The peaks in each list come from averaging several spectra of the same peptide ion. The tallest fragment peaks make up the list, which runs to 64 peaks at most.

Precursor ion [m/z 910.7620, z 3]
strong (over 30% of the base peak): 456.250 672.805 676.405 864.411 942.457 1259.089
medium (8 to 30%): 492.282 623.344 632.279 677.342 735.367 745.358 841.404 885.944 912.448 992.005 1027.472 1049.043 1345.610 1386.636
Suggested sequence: NVPLQASMTVTDEPGYYEDGAFGIR (prob. 0.90)
Mods: none; Calculated monoisotopic mass: 2729.2643 Da; Intensity explained: 51%; Residues the ladder does not order: N1-A6, S7-M8, V10-E13, P14-Y16, D19-A21, F22-R25
Peak assignments: y_4 (492.282) | y_7 (735.367) | y_8 (864.411) | y_9 (1027.472) | y_12++ (672.805) | b_6 (623.344) | b_8 (841.404) | b_9 (942.457) | b_13 (1386.636)

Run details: The sample derives from Zea mays. MS/MS fragmentation: CID.